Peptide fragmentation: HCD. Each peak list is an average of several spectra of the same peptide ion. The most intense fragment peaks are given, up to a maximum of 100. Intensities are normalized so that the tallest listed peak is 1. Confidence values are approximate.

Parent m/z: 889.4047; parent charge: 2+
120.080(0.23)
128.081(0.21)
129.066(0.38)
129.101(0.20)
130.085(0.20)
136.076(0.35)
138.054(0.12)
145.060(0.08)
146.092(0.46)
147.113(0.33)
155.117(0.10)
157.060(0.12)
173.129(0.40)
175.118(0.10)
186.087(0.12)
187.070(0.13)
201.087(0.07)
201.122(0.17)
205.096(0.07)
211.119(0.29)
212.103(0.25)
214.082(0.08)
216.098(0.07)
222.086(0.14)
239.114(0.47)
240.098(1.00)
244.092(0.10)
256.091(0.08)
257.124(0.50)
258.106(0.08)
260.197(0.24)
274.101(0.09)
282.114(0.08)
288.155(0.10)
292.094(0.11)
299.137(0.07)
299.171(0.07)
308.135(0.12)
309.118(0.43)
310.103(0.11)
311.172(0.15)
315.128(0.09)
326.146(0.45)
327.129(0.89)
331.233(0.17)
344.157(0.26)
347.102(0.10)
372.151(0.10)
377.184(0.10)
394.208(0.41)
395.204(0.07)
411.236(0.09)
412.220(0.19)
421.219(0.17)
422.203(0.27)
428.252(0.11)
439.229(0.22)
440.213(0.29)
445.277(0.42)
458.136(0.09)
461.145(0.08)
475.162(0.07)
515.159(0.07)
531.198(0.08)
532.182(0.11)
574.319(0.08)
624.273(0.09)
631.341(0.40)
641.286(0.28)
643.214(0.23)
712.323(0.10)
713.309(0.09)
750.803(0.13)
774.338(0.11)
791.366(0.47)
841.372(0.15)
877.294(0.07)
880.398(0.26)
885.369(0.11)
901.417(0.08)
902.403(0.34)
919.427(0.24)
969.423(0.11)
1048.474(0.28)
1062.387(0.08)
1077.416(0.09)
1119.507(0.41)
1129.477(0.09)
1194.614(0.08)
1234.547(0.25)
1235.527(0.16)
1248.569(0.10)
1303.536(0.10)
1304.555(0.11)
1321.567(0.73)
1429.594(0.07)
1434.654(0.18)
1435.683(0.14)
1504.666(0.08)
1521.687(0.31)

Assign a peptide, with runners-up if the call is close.
QQSISDAEQC(cam)GENALK [very high, 99%]

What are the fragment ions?
y1 +K	147.113
y2 +L	260.197
y3 +A	331.233
y4 +N	445.277
y5 +E	574.319
y6 +G	631.341
y7 +C(cam)	791.366
y8 +Q	919.427
y9 +E	1048.474
y10 +A	1119.507
y12 +SD	1321.567
y13 +I	1434.654
y14 +S	1521.687
b2 +QQ	257.124
b3 +S	344.157
y1-H2O	129.101
y1-NH3	130.085
y4-NH3	428.252
y7-NH3	774.338
y8-H2O	901.417
y8-NH3	902.403
y14-NH3	1504.666
b2-H2O	239.114
b2-NH3	240.098
b3-H2O	326.146
b3-NH3	327.129
b4-H2O	439.229
b4-NH3	440.213
b6-H2O	641.286
b7-H2O	712.323
b7-NH3	713.309
b8-H2O	841.372
b9-H2O	969.423
p-H2O^2	880.398
internal SI-CO	173.129
internal NA	186.087
internal DA	187.070
internal AE	201.087
internal SI	201.122
internal QS	216.098
internal EN	244.092
internal SDA-H2O	256.091
internal EQ	258.106
internal SDA	274.101
internal SIS	288.155
internal NAL	299.171
internal ENA	315.128
internal C(cam)GE	347.102
internal GENA	372.151
internal C(cam)GEN	461.145
internal EQC(cam)G	475.162

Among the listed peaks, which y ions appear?
y1, y2, y3, y4, y5, y6, y7, y8, y9, y10, y12, y13 and y14.

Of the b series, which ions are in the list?
b2 and b3.

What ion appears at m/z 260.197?
m/z 260.197, ion y2, the last 2 residues (LK), charge 1+.